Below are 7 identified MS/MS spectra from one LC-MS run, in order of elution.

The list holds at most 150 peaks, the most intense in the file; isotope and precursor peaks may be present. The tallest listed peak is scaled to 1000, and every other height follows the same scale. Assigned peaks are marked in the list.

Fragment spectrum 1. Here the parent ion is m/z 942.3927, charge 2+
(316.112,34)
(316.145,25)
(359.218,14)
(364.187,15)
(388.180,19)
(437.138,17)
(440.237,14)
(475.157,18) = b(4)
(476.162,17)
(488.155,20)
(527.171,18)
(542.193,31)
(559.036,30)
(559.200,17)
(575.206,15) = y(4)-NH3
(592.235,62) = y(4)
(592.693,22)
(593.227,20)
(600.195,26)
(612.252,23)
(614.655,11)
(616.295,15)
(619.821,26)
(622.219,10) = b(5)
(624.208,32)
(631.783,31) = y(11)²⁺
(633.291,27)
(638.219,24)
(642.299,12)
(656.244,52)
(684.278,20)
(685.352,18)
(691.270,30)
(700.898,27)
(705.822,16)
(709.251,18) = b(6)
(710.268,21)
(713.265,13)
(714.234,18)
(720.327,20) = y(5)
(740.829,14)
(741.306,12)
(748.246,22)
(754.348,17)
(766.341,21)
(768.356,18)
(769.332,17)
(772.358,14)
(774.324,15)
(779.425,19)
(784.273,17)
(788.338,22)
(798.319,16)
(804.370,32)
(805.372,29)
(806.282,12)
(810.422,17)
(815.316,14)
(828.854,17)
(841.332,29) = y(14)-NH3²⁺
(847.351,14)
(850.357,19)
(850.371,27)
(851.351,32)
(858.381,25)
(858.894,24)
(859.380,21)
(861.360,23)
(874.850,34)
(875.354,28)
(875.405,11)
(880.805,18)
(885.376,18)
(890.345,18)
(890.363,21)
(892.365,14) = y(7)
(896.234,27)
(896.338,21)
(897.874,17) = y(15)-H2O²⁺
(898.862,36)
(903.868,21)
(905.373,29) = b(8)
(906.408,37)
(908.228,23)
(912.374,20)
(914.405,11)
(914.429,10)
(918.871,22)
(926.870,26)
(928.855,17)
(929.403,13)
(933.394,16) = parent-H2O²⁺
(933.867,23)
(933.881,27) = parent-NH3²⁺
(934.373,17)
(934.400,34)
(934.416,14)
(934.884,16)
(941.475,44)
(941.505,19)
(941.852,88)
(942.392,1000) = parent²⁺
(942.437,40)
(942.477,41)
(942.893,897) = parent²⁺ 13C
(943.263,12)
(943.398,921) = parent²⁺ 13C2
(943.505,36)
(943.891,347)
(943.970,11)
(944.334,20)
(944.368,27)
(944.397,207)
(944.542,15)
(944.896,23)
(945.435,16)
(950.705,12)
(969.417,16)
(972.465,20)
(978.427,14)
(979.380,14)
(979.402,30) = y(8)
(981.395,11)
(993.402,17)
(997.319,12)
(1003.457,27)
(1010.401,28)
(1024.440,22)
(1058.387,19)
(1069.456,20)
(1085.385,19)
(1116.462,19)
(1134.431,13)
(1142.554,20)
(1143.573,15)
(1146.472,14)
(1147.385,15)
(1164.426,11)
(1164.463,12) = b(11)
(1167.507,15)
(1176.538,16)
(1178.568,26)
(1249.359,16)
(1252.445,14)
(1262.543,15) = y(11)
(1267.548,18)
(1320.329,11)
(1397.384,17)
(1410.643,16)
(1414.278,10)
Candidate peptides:
1. ANC(cam)EFSPVSGDKPC(cam)C(cam)R	fairly confident
Chemical formula: C75H118N24O27S3; Order taken from the database: A1-E4, P7-V8, G10-D11, P13-R16

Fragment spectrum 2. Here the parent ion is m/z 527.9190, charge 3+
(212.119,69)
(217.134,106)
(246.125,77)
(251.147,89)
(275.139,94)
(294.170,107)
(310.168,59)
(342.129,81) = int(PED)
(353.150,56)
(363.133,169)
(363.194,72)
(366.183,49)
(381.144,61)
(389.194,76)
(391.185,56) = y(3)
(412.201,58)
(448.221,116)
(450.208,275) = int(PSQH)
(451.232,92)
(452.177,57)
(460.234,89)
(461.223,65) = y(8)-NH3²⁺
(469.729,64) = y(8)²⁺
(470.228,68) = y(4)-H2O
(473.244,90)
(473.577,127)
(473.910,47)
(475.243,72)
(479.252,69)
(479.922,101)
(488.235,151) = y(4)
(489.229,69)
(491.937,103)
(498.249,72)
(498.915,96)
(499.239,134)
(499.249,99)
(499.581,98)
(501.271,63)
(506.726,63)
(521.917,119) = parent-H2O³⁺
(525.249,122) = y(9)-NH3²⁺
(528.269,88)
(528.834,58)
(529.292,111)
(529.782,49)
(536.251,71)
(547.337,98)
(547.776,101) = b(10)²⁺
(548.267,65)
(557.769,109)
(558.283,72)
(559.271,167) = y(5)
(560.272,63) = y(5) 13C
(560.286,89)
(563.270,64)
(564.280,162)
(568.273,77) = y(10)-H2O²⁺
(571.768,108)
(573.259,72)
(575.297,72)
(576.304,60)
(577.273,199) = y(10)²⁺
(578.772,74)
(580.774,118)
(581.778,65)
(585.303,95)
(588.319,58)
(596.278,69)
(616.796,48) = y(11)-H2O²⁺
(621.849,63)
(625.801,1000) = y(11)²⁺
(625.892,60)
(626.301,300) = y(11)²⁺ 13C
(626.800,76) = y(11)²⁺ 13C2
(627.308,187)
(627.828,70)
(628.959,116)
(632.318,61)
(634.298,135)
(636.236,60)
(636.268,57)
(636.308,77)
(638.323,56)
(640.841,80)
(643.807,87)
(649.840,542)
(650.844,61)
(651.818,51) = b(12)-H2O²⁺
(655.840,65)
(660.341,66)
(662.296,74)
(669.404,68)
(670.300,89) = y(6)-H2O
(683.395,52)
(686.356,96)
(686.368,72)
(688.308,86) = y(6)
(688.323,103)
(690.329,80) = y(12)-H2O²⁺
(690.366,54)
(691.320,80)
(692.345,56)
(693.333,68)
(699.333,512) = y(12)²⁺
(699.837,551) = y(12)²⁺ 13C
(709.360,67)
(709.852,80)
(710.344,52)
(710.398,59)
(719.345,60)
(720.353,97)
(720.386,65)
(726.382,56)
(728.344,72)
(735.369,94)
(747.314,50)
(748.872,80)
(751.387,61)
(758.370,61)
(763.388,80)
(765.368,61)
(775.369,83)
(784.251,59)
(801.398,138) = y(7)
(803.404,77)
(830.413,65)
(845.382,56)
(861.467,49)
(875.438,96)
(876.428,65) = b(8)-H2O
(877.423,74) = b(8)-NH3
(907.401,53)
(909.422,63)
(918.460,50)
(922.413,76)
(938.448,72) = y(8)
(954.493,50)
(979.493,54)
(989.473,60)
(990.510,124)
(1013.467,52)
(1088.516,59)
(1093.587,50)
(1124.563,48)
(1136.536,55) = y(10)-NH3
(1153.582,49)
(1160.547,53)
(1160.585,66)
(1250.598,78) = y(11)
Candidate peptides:
1. SPFPSQHLEAPEDK	confident
Chemical formula: C70H104N18O24; Order taken from the database: S1-P2, S5-Q6, E12-K14

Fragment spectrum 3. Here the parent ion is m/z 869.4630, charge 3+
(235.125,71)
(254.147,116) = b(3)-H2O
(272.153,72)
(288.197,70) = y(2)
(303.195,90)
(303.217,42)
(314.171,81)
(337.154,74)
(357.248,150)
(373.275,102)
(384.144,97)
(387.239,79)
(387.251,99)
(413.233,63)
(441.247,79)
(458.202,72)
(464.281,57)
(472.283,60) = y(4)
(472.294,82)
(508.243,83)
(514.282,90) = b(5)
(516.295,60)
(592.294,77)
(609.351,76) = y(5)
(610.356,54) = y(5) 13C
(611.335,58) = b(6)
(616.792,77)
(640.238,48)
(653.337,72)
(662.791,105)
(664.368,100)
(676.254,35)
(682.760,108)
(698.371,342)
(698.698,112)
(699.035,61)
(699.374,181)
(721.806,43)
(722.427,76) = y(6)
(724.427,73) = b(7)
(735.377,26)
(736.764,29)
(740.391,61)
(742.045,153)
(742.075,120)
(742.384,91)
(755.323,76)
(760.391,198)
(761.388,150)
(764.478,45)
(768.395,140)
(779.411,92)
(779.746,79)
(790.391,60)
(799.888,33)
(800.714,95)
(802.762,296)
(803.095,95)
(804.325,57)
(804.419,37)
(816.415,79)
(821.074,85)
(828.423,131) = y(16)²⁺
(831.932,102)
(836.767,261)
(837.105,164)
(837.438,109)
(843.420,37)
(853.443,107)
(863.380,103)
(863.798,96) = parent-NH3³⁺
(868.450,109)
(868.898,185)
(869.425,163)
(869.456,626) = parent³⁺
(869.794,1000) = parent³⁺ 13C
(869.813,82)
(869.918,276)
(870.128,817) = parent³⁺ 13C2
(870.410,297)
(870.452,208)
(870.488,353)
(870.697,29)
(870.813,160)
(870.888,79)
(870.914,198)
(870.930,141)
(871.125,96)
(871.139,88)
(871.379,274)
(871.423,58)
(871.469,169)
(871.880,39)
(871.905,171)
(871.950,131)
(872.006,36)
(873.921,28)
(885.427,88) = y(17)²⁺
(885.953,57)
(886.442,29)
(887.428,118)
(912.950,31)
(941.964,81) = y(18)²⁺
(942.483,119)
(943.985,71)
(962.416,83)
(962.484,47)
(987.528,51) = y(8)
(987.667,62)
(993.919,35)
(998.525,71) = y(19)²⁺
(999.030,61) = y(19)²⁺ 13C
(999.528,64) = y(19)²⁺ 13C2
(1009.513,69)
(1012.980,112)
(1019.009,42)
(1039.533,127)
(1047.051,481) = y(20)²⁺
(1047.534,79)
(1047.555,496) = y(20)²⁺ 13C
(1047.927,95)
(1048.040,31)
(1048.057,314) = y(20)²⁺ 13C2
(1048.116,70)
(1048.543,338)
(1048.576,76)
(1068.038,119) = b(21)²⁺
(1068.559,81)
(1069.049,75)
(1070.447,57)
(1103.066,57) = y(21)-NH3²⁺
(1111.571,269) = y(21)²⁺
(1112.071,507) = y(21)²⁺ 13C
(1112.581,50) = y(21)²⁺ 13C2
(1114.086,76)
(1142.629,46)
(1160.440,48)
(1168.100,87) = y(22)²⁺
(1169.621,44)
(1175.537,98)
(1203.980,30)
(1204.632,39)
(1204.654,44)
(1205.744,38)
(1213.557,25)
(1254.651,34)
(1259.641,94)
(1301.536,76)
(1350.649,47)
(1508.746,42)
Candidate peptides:
1. VTAIEPIINHGGASASTQHLHPSLR	fairly confident
Chemical formula: C113H184N36O35; Order taken from the database: V1-A3, H10-T17, Q18-H19, P22-S23, L24-R25

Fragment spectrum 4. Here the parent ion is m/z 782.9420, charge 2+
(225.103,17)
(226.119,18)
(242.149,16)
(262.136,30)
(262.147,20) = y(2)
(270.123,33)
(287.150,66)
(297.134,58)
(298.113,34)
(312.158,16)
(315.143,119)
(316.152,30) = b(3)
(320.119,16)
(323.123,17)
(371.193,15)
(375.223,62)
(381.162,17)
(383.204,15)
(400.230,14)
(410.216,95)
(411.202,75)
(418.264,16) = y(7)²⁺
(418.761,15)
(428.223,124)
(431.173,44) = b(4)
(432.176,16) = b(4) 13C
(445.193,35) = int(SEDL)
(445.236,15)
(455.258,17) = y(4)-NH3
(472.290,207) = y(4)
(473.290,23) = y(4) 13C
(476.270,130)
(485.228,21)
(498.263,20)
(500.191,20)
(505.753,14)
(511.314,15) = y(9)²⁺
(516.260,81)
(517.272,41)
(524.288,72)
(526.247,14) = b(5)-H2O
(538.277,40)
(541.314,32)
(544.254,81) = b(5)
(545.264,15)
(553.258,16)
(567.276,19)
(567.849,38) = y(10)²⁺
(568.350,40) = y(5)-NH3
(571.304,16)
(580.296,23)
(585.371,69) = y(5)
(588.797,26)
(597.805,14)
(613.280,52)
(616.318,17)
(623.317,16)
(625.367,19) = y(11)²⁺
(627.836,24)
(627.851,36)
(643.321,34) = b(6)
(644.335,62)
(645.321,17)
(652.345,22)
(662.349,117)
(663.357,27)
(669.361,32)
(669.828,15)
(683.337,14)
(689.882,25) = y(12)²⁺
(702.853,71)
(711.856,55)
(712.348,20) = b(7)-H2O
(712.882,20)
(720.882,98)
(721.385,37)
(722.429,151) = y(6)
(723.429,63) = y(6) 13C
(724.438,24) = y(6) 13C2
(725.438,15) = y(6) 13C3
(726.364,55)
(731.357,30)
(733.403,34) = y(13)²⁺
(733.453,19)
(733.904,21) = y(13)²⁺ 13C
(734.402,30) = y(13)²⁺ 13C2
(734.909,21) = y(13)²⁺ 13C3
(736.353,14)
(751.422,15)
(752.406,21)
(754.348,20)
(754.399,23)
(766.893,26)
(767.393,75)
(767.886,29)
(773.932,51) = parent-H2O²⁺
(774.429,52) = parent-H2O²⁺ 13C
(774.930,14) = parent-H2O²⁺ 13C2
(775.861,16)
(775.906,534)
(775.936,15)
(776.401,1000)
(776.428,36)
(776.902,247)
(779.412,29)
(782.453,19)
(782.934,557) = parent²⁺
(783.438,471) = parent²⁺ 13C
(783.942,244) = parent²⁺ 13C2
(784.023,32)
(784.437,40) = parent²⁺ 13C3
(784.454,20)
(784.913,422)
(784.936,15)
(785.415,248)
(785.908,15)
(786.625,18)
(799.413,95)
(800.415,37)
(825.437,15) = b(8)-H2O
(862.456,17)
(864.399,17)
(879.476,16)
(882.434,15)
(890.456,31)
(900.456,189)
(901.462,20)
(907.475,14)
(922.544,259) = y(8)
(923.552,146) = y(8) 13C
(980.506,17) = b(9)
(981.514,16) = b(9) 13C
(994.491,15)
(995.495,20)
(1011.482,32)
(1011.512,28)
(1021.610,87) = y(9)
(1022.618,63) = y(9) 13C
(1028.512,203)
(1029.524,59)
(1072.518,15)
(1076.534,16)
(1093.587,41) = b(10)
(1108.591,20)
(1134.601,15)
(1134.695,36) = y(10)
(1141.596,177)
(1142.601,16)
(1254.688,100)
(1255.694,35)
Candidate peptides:
1. VSEDLVSIHLPLSR	confident
Chemical formula: C69H117N19O22; Order taken from the database: P11-L12, S13-R14

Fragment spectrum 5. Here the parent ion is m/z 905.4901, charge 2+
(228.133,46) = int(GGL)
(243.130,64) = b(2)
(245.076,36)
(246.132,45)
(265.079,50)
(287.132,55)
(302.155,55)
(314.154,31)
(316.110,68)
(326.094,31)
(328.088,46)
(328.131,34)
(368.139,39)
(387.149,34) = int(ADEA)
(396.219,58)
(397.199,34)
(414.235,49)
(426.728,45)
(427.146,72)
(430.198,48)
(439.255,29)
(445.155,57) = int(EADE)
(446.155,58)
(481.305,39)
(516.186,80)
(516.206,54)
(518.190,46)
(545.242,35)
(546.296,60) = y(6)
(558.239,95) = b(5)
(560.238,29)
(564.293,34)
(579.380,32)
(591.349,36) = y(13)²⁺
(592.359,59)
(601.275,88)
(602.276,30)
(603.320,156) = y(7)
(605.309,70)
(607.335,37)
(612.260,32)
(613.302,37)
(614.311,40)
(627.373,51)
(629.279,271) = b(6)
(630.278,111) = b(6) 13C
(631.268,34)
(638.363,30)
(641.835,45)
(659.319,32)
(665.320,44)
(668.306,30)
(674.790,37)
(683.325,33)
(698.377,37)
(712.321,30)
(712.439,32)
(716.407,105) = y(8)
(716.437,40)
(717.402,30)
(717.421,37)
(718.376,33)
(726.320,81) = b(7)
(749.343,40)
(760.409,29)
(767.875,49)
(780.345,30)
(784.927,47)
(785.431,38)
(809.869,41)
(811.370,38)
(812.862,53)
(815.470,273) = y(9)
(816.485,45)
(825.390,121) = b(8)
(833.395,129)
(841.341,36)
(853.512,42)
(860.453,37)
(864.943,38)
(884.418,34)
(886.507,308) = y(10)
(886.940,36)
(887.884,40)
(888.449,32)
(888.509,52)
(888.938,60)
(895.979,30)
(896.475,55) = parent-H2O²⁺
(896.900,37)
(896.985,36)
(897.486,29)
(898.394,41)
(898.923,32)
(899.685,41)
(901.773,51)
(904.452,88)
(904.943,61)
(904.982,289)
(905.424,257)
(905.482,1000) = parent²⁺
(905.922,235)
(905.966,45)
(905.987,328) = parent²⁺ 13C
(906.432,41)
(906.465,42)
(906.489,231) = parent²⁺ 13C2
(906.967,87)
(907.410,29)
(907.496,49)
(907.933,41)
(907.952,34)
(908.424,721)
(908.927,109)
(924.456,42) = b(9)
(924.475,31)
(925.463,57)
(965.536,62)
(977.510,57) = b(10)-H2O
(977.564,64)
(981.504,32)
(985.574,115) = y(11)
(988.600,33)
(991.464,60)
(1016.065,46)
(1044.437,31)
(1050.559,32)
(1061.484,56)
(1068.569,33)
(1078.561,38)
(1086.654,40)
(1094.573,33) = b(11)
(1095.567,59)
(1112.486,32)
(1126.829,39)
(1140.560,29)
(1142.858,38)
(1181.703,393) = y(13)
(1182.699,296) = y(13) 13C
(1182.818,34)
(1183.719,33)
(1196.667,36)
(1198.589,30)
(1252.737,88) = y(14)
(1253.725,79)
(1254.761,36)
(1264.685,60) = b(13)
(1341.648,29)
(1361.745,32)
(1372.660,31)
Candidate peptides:
1. IEADEAPVVAVLGSGGGLR	confident
Chemical formula: C78H132N22O27; Order taken from the database: I1-E2, A3-E5, S14-R19

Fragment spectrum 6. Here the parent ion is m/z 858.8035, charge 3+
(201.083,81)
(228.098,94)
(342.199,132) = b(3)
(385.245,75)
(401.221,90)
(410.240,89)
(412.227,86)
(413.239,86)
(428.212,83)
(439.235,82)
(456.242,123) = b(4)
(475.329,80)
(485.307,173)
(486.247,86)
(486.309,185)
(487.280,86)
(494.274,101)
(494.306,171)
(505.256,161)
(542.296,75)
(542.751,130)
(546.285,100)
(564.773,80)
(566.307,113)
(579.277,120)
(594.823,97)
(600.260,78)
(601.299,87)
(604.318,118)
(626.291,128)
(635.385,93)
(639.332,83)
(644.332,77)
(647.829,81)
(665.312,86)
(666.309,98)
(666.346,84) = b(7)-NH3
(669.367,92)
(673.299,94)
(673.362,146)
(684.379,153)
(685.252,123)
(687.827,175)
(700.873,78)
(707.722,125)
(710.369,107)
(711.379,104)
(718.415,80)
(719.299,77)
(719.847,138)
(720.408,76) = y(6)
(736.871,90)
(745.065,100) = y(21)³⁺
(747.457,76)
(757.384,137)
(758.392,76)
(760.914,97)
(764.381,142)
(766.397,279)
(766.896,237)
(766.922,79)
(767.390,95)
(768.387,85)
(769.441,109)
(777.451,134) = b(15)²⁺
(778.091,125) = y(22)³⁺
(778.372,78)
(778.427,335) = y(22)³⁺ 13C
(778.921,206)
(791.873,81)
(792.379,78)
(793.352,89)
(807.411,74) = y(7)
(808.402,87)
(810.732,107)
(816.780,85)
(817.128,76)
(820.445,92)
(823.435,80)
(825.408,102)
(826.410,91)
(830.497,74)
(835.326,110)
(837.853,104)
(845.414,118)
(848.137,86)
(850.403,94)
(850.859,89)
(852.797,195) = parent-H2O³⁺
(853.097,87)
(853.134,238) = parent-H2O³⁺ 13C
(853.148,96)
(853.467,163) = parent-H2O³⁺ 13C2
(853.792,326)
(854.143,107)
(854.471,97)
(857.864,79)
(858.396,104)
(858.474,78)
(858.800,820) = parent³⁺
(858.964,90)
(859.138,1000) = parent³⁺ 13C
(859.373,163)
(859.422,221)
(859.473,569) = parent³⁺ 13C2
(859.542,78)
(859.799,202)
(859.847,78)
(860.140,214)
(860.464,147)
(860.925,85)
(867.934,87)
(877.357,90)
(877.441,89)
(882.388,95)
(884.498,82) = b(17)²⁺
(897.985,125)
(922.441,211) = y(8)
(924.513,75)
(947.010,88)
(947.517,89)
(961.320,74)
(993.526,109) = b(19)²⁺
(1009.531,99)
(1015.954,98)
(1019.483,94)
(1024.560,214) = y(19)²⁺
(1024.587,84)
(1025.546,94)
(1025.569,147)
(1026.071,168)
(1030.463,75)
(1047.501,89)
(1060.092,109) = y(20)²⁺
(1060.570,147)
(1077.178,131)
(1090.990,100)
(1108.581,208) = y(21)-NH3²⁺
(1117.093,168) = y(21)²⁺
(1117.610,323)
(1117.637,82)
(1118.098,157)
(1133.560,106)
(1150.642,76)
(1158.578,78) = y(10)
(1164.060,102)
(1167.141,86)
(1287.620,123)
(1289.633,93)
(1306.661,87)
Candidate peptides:
1. ELVNAGVVHVALLTHVDSMDLITK	fairly confident
Chemical formula: C114H192N30O35S; Order taken from the database: E1-L2, G6-T14, D20-K24

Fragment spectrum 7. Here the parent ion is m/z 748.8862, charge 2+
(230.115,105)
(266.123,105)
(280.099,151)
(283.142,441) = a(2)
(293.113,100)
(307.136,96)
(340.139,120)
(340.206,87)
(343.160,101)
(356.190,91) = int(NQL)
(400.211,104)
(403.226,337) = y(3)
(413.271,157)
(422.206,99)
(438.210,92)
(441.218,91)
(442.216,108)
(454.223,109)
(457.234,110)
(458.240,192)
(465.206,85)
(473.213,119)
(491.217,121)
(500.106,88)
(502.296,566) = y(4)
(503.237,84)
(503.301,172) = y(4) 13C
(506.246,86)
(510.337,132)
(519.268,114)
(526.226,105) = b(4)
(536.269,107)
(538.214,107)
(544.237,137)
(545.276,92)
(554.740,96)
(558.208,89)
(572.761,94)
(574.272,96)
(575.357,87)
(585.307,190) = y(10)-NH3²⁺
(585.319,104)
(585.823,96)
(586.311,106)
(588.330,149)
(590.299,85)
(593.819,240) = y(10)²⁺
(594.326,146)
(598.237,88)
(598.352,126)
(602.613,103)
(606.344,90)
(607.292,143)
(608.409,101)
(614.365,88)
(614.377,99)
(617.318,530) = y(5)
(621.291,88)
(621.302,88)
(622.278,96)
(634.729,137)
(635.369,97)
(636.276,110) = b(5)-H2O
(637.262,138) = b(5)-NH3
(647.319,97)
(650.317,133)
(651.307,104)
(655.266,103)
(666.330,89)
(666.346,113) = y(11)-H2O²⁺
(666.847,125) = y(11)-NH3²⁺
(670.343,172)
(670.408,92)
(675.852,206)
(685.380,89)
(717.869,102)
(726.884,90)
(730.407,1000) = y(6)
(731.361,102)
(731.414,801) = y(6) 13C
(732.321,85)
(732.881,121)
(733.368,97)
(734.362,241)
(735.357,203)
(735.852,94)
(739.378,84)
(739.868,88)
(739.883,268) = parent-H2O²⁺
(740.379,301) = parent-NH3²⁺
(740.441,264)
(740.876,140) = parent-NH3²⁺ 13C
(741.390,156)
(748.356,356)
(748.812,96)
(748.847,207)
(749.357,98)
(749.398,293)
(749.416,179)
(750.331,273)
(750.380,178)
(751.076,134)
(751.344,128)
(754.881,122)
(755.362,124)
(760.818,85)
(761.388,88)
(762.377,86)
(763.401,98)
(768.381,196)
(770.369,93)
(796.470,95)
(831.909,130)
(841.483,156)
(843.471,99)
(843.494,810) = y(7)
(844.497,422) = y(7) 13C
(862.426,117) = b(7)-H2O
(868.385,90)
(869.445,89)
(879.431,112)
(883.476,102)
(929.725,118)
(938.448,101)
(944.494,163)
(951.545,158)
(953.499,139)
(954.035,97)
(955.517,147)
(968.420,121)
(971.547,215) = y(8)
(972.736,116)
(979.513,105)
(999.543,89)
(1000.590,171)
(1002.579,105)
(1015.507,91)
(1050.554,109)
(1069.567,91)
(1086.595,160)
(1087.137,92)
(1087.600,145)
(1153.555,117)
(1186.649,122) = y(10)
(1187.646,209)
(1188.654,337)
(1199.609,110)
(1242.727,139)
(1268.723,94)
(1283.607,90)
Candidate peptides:
1. FYTNQLLDVLDR	confident
Chemical formula: C68H105N17O21; Order taken from the database: F1-Y2, T3-N4, L10-R12

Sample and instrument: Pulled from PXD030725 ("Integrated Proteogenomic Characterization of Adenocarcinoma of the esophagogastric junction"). The sample derives from Homo sapiens. The sample: material: esophagogastric junction tissue. The proteins were cleaved with trypsin. The instrument was autoflex.